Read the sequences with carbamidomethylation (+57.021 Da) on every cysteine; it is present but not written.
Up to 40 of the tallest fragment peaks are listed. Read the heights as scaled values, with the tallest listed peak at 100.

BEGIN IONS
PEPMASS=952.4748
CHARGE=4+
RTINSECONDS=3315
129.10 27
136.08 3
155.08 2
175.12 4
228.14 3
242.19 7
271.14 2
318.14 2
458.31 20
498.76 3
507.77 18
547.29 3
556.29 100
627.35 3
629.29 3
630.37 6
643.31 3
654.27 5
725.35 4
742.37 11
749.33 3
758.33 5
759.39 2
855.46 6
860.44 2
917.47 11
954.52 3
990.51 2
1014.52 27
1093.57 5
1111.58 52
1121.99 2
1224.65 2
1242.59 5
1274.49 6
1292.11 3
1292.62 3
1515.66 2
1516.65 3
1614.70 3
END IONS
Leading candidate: IKPGYMGTAASCYDVQVIDDKGNVLPPGTEGDIGIR
Reliability: fairly high
PTMs: only the fixed ones | Calculated monoisotopic mass: 3805.8655 Da | Precursor error: +1.2 ppm | From protein: Acyl-coenzyme A synthetase ACSM2B, mitochondrial (ACSM2B, Q68CK6) | Position in protein: 378-413 | Taxon: Homo sapiens
Peak identities: 136.08 [immonium Y], 155.08 [int PG], 175.12 [y1], 228.14 [int VQ], 242.19 [b2], 271.14 [int GNV], 318.14 [int PGY], 458.31 [y4], 498.76 [y10-H2O++], 507.77 [y10++], 547.29 [y11-H2O++], 556.29 [y11++], 630.37 [y6], 742.37 [y7-NH3], 749.33 [b14-H2O++], 758.33 [b14++], 759.39 [y7], 860.44 [y8], 917.47 [y9], 990.51 [b10], 1014.52 [y10], 1093.57 [y11-H2O], 1111.58 [y11], 1224.65 [y12], 1242.59 [b23++], 1292.11 [b24++], 1515.66 [b14], 1516.65 [b14 isotope]

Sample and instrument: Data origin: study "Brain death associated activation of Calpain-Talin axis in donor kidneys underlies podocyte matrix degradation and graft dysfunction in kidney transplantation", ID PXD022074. The material is from Homo sapiens. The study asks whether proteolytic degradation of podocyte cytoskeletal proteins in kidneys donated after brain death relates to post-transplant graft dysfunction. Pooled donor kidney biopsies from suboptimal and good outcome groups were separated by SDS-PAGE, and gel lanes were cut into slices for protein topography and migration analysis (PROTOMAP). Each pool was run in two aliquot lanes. Conditions of this sample: run type: fraction series; material: kidney cortex biopsy, pooled; fraction: gel slice 12. The sample was digested using trypsin. Data were collected on Q Exactive HF.